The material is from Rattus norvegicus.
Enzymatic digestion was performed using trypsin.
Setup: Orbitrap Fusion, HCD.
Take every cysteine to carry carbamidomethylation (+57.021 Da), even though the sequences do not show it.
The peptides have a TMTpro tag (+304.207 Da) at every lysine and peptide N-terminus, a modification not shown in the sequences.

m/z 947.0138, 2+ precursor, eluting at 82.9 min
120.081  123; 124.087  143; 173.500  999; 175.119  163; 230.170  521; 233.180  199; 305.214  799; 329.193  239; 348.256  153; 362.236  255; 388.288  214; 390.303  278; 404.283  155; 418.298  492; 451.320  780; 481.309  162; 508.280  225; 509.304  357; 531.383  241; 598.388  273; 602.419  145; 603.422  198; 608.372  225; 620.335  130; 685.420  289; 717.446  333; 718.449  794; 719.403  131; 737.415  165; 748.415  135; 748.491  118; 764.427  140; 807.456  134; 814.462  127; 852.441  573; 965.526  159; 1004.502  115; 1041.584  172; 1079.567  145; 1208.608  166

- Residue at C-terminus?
  Lysine, symbol K.

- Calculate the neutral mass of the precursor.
  1892.013 Da, which is the difference m/z − 1.00728 multiplied by 2.

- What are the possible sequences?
  GFVEDLNESFK
Estimated probability: 99%

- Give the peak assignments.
  451.320 y1 | 598.388 y2 | 685.420 y3 | 814.462 y4 | 1041.584 y6 | 362.236 b1 | 509.304 b2 | 608.372 b3 | 737.415 b4 | 852.441 b5 | 965.526 b6 | 1079.567 b7 | 1208.608 b8 | 719.403 b4-18 | 481.309 a2 | 120.081 imm F | 305.214 cleaved tag

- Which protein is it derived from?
  Protein disulfide-isomerase TMX3 (Tmx3, M0R402), residues 43 to 53; number of other genes with the same peptide: 1.

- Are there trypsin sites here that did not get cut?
  No missed cleavages.